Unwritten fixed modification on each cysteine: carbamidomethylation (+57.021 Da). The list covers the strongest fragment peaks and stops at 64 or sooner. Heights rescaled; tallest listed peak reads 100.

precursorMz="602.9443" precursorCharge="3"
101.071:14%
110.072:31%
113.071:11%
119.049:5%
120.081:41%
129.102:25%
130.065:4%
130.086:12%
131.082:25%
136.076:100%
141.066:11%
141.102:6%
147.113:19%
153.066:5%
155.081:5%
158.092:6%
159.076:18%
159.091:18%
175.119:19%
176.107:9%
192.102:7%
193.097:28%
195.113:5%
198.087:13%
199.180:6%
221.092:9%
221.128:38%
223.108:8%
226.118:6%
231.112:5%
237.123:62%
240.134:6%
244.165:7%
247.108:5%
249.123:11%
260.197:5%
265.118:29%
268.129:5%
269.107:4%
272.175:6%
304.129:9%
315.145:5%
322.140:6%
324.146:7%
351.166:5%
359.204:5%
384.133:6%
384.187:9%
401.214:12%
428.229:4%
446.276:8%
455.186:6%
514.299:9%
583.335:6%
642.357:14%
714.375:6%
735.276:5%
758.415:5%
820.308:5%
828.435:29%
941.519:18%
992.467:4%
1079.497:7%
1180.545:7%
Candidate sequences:
* ASGYTFTSYDMHWIK (confident)
Calculated mass: 1805.8083 Da; Mass error: +1.5 ppm; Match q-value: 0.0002; Measured neutral mass: 1805.811 Da
Fragment matches: 147.113 (y(1) +K); 260.197 (y(2) +I); 446.276 (y(3) +W); 583.335 (y(4) +H); 714.375 (y(5) +M); 992.467 (y(7) +YD); 1079.497 (y(8) +S); 1180.545 (y(9) +T); 159.076 (b(2) +AS); 129.102 (y(1)-H2O); 130.086 (y(1)-NH3); 141.066 (b(2)-H2O); 198.087 (b(3)-H2O); 131.082 (a(2)); 304.129 (int. GYT-H2O); 322.140 (int. GYT); 384.133 (int. DMH); 455.186 (int. MHW); 110.072 (H immonium); 120.081 (F immonium); 136.076 (Y immonium); 159.091 (W immonium)

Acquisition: The sample derives from Rattus norvegicus. Conditions of this sample: method: nanoLC-MS/MS, data-dependent acquisition, label-free. Protease for the digest: trypsin.